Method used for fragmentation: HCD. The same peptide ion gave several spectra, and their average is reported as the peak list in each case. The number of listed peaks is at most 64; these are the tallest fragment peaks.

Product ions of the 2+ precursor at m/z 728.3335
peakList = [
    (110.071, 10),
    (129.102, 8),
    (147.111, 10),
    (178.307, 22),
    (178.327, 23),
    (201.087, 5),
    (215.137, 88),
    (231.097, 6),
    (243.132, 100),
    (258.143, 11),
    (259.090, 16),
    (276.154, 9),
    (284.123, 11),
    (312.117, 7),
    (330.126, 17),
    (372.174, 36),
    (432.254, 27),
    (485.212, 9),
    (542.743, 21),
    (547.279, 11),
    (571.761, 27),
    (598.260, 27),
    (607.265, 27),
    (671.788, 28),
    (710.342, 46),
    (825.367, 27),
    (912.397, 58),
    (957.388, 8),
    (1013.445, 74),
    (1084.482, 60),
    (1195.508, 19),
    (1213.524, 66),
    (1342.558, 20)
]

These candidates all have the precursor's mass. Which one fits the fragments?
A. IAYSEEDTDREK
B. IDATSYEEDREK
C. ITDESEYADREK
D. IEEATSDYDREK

D - IEEATSDYDREK. b and y ion matches: 6 for A, 6 for B, 7 for C and 16 for D.

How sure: confident
Fragment assignments: y1-H2O (129.102); y1 (147.111); int. EA (201.087); a2 (215.137); int. EE-CO (231.097); b2 (243.132); y2-H2O (258.143); int. EE (259.090); y2 (276.154); int. EEA-H2O (312.117); int. EEA (330.126); b3 (372.174); y3 (432.254); y9^2+ (542.743); y4 (547.279); y10-H2O^2+ (598.260); y10^2+ (607.265); y11^2+ (671.788); y5 (710.342); y6 (825.367); y7 (912.397); y8 (1013.445); y9 (1084.482); y10-H2O (1195.508); y10 (1213.524); y11 (1342.558)